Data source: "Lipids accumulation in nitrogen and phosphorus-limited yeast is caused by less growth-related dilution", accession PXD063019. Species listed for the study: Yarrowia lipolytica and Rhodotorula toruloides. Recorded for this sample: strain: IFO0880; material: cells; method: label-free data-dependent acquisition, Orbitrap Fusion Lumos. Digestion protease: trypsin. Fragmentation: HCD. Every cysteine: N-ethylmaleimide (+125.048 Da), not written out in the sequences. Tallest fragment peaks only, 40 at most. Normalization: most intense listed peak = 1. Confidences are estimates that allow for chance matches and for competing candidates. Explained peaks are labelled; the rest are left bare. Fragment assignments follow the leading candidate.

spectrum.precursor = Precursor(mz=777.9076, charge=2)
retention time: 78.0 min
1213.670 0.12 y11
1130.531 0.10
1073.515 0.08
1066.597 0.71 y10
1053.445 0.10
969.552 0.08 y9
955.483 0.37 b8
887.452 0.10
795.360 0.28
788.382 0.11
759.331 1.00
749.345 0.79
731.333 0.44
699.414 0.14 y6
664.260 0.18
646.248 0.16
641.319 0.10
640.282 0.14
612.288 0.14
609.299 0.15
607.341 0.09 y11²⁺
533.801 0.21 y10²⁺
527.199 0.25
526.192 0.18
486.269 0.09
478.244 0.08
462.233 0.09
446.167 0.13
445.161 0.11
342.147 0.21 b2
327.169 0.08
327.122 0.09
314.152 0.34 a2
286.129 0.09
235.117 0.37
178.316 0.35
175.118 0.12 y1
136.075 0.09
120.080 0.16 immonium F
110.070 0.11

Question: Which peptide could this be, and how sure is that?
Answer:
  CLFPNGVVLSPQR	99%

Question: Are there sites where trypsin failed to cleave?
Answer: None.